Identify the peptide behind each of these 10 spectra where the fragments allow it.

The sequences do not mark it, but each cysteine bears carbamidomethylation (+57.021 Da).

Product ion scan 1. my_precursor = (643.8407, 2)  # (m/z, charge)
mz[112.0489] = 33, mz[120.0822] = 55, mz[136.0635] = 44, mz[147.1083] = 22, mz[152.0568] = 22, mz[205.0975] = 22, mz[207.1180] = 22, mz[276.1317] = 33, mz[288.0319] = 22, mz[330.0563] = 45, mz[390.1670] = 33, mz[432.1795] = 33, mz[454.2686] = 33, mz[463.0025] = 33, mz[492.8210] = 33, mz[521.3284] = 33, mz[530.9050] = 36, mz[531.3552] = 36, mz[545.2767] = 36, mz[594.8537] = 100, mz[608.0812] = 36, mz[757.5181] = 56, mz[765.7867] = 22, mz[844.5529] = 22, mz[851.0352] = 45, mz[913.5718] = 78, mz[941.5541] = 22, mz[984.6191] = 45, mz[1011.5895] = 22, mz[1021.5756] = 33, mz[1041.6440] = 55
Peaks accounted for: y5 531.36; y7 +LL 757.52; y8 +S 844.55; b2 +FG 205.10; b3 +A 276.13; y9-H3PO4 913.57; y10-H3PO4 984.62; y11-H3PO4 1041.64; b6-H3PO4 545.28; precursor-H3PO4++ 594.85; F immonium 120.08
Assignment: FGAS[Phospho]SLLASLLK
Assignment confidence: highly likely, 85%
Next best: FGASS[Phospho]LLASLLK (less likely, 15%)
Error: -1.1 ppm | Measured neutral mass: 1285.667 Da

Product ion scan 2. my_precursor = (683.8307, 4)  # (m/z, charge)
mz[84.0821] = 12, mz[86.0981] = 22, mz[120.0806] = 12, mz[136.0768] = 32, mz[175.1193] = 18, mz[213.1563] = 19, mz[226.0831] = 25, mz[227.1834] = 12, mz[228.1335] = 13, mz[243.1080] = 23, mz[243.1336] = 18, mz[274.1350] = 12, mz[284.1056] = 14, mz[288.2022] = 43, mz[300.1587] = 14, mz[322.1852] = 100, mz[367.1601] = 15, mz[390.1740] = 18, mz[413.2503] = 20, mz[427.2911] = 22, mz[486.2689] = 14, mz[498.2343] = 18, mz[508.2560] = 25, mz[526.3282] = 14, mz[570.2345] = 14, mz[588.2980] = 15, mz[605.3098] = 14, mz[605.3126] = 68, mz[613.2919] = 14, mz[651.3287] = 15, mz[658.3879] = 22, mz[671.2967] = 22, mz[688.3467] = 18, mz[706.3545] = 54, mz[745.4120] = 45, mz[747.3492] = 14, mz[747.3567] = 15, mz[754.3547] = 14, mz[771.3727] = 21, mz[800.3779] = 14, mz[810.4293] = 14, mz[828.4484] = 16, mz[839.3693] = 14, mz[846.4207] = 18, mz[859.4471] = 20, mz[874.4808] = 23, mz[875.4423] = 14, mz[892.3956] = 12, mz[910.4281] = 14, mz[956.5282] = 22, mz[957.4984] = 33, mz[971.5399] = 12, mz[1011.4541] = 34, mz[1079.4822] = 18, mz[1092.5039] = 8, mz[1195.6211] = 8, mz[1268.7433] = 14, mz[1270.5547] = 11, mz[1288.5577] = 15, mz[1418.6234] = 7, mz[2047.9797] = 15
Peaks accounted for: y1 +R 175.12; y2 +F 322.19; y4 +AD 508.26; y5 +P 605.31; y6 +T 706.35; y9 +TGM[Oxidation] 1011.45; y12 +GGY 1288.56; y15++ +NQF 839.37; b2 +VL 213.16; b5 +IEA 526.33; b8 +TSN 828.45; y6-H2O 688.35; y8-H2O 892.40; y12-H2O 1270.55; y13-NH3 1418.62; b8-H2O 810.43; L/I immonium 86.10; F immonium 120.08; Y immonium 136.08
Assignment: VLIEATSNQVNQFGGYTGM[Oxidation]TPADFR
Assignment confidence: highly likely, 90%
Error: +0.9 ppm | Measured neutral mass: 2731.294 Da

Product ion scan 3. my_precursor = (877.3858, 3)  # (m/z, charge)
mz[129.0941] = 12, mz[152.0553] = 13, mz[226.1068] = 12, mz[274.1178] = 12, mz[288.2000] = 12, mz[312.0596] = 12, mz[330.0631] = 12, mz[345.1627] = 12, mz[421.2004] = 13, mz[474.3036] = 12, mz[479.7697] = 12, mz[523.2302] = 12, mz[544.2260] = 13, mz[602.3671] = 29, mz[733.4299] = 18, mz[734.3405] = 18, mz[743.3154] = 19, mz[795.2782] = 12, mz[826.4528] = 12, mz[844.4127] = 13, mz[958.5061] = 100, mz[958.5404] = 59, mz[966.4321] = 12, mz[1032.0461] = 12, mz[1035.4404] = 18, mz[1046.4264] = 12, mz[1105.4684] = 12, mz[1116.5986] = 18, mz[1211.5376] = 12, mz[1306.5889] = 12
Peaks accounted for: y2 +LR 288.20; y4 +SV 474.30; y5 +Q 602.37; y8 +PQM 958.51; y8++ 479.77; y10 +SA 1116.60; b3-H3PO4 274.12
Assignment: S[Phospho]FGAM[Oxidation]QTFNSSEMSAPQMQSVLR
Assignment confidence: about even, 50%
Next best: SFGAM[Oxidation]QTFNSS[Phospho]EMSAPQMQSVLR (less likely, 10%); SFGAMQTFNSS[Phospho]EM[Oxidation]SAPQMQSVLR (less likely, 10%); SFGAM[Oxidation]QTFNS[Phospho]SEMSAPQMQSVLR (less likely, 10%); another sequence or form (less likely, 20%)
Measured neutral mass: 2629.136 Da

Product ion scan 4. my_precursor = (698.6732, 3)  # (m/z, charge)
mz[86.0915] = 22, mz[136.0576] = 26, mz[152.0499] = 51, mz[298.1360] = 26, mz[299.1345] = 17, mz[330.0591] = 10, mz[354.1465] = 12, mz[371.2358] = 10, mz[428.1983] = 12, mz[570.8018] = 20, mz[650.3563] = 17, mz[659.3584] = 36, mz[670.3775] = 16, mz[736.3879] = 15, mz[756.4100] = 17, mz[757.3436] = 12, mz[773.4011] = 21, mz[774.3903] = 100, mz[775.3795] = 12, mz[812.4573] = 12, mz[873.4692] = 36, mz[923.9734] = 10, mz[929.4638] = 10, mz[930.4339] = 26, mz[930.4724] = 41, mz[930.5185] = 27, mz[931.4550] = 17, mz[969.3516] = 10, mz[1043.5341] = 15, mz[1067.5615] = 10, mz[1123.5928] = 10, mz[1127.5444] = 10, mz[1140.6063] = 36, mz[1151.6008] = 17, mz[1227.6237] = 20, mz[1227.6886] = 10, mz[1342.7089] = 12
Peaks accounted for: y5 659.36; y8 +GVD 930.47; y9 +I 1043.53; y10 +P 1140.61; y10++ 570.80; y11 +S 1227.62; y13++ +PF 736.39; y6-NH3 757.34; b3-H3PO4 298.14; b11-H3PO4 1123.59
Assignment: S[Phospho]LDINPFSPIGVDEQQVR
Assignment confidence: highly likely, 90%
Error: +7.0 ppm | Measured neutral mass: 2092.998 Da

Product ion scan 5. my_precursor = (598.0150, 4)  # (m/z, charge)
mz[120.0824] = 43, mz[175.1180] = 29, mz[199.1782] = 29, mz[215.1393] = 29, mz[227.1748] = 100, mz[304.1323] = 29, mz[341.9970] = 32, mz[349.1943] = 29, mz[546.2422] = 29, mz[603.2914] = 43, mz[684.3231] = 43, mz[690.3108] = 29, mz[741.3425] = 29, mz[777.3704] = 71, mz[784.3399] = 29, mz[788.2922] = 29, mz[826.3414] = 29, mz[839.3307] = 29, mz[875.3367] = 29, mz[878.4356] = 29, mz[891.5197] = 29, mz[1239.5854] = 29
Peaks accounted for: y1 +R 175.12; y7 788.29; b2 +LL 227.17; b12 1239.59; b13++ +Q 684.32; y6-H3PO4 603.29; y7-H3PO4 690.31; a2 199.18; F immonium 120.08
Assignment: LLEGEDAHLSSSQFSSGS[Phospho]QSSR
Assignment confidence: about even, 40%
Next best: LLEGEDAHLSSSQFSSGSQS[Phospho]SR (less likely, 25%); LLEGEDAHLSSSQFSSGSQSS[Phospho]R (less likely, 20%)
Measured neutral mass: 2388.031 Da

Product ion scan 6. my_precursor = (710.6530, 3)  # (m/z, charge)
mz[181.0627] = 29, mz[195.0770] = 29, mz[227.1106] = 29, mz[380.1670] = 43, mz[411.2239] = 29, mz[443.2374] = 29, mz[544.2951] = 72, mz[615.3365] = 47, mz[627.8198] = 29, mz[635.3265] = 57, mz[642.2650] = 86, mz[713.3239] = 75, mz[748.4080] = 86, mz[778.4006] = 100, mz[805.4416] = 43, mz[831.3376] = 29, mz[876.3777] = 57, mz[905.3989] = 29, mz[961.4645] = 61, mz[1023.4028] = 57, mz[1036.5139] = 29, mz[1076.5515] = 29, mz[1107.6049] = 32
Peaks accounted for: y5 642.27; y7 +YA 876.38; y8 +M[Oxidation] 1023.40; b6 635.33; b7 +I 748.41; b8 +G 805.44; y4-H3PO4 443.24; y5-H3PO4 544.30; y6-H3PO4 615.34; y7-H3PO4 778.40; int. NHQ 380.17
Assignment: AANHQIIGSSQM[Oxidation]YATAQS[Phospho]R
Assignment confidence: highly likely, 90%
Error: +0.5 ppm | Measured neutral mass: 2128.937 Da

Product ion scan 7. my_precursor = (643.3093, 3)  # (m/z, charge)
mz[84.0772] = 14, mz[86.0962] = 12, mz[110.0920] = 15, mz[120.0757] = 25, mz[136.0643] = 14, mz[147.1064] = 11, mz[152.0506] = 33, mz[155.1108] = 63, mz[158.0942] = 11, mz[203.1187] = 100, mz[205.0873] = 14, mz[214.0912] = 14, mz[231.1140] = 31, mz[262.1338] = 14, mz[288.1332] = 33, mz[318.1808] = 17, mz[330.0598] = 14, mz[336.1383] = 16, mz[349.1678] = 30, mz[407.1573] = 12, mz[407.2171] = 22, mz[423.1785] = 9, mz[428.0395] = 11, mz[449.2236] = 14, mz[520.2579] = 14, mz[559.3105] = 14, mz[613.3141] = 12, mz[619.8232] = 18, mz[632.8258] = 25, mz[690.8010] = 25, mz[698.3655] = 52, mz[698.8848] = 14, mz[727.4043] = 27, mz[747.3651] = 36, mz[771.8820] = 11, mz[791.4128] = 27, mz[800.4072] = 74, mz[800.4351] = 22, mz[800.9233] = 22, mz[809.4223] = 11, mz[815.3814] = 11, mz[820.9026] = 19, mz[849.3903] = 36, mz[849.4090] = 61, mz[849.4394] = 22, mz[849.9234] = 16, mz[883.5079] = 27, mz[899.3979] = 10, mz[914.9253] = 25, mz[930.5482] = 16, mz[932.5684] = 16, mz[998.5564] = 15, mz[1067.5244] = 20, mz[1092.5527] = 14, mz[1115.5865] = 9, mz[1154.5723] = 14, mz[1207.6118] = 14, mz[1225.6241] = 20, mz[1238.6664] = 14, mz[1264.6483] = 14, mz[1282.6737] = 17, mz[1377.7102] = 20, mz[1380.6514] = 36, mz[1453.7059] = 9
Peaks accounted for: y3 +SDK 349.17; y5 +PI 559.31; y7 +PA 727.40; y8 +R 883.51; y13++ 690.80; y14++ +I 747.37; y15++ +F 820.90; y16++ +G 849.39; y17++ +M 914.93; b2 +VM 231.11; b3 +G 288.13; y6-NH3 613.31; y12-H3PO4 1225.62; y14-H3PO4++ 698.37; y16-H3PO4++ 800.41; a2 203.12; int. GFI 318.18; int. MGF 336.14; int. MGFI 449.22; L/I immonium 86.10
Assignment: VMGFIGGT[Phospho]SDRPAPISDK
Assignment confidence: about even, 50%
Next best: VMGFIGGTS[Phospho]DRPAPISDK (about even, 45%)
Measured neutral mass: 1926.906 Da

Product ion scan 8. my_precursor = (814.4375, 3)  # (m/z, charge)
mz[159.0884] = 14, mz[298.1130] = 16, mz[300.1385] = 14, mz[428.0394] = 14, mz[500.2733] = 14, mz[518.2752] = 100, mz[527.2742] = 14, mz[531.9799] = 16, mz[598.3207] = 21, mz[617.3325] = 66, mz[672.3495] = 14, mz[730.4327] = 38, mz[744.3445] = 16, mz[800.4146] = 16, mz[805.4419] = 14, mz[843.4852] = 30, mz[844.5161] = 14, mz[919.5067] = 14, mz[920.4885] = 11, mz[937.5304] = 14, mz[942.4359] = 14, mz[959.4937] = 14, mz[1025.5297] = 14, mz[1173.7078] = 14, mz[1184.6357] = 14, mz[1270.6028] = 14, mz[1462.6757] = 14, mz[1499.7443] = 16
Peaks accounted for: y5 518.28; y6 +V 617.33; y7 +L 730.43; b5 527.27; b6 +A 598.32; b15 1499.74
Assignment: VALQDAGLSVSDIDDVILVGGQTR
Assignment confidence: highly likely, 90%
Error: +4.0 ppm | Measured neutral mass: 2440.291 Da

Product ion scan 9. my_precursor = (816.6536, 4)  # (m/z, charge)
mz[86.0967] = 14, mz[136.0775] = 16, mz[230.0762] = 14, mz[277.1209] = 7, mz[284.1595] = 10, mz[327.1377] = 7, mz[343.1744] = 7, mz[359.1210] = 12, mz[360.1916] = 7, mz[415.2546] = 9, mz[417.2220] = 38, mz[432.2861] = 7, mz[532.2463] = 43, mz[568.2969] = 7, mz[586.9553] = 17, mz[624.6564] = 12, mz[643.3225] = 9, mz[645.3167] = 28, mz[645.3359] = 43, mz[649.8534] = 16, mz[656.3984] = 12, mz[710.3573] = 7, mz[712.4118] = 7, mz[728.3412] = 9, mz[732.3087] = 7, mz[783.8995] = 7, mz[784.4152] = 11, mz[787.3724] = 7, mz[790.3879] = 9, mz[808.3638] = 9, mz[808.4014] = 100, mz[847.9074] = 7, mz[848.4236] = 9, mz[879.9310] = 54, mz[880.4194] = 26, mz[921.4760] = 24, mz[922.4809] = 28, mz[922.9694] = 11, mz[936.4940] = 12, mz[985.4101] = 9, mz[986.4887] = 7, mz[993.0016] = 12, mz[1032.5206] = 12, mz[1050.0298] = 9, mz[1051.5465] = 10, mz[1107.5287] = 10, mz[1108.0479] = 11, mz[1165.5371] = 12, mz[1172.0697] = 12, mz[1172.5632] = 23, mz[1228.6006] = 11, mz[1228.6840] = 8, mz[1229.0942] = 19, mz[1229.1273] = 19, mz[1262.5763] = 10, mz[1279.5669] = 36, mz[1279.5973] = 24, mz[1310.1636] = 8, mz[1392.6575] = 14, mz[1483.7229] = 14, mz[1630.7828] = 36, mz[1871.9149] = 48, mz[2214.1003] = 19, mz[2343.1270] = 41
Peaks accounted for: y4 417.22; y5 +D 532.25; y6 +L 645.34; y7 +Y 808.40; y8 +L 921.48; y10 +DE 1165.54; y11 +N 1279.60; y12 +I 1392.66; b12 1483.72; b13 +F 1630.78; b14++ +Q 879.93; b14+++ 586.96; b15 +I 1871.91; b15+++ 624.66; b16++ +I 993.00; b17++ +N 1050.03; b18 +D 2214.10; b18++ 1107.53; b19 +E 2343.13; b19++ 1172.07; b20++ +L 1228.60; y3-NH3 343.17; y7-H2O 790.39; y9-H2O 1032.52; y11-NH3 1262.58; int. ND 230.08; int. NDE 359.12; L/I immonium 86.10; Y immonium 136.08; y8 13C 922.48; b19++ 13C 1172.56; b20++ 13C 1229.09
Assignment: RFPLHEM[Oxidation]RDDVAFQIINDELYLDGNAR
Assignment confidence: highly likely, 90%
Error: +0.7 ppm | Measured neutral mass: 3262.585 Da

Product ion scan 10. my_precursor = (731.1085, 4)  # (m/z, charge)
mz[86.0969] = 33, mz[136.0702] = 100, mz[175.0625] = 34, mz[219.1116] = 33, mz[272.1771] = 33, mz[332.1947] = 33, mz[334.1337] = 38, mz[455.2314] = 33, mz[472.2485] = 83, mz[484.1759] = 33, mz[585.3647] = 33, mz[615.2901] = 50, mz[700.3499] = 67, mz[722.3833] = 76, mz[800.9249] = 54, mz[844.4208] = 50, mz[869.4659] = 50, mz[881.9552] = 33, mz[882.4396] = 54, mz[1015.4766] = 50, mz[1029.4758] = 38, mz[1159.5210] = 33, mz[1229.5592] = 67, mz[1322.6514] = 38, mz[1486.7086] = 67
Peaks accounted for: y4 472.25; y6 +HL 722.38; y7 +F 869.47; y8 +C 1029.48; y10 +AE 1229.56; y10++ 615.29; y12++ +GL 700.35; y13 +S 1486.71; b2 +FA 219.11; b3 +I 332.19; b12 1322.65; y4-NH3 455.23; L/I immonium 86.10
Assignment: FAIIDAVNGEEYLSGLAECFHLPEAR
Assignment confidence: highly likely, 90%
Error: -0.6 ppm | Measured neutral mass: 2920.405 Da

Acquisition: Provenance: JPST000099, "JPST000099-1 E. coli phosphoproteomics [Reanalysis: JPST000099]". The sample originates from Escherichia coli. Digestion of the proteins employed trypsin. Instrument of acquisition: TripleTOF 5600.